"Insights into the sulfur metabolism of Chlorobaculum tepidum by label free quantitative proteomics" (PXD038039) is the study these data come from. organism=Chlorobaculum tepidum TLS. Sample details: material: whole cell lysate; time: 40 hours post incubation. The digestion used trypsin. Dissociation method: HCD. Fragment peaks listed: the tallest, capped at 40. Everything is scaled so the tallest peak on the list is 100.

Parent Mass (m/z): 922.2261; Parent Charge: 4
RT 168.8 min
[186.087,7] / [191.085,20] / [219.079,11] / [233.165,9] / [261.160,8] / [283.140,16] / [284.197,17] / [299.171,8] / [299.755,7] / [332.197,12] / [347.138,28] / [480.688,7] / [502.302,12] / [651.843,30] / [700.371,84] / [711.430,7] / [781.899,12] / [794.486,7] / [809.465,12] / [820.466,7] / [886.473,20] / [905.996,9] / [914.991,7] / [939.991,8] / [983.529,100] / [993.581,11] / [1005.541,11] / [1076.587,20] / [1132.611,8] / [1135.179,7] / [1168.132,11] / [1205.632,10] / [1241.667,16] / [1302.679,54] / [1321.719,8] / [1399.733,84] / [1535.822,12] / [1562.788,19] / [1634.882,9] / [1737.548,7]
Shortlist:
1. M[+15.9949]AQFDYLINRPLTVQAFVYPPEAGQQKEIFR - strong
Mass error: -0.3 ppm; Taxon: Chlorobaculum tepidum; Measured neutral mass: 3684.875 Da
Peak annotations: 820.47 [y6+], 1005.54 [y8+], 1076.59 [y9+], 1205.63 [y10+], 1302.68 [y11+], 651.84 [y11++], 1399.73 [y12+], 700.37 [y12++], 1562.79 [y13+], 781.90 [y13++], 219.08 [b2+], 347.14 [b3+], 283.14 [b3-CH4SO+], 191.09 [a2+], 186.09 [internal GQ], 233.17 [internal IF-CO], 261.16 [internal IF], 299.17 [internal VQA]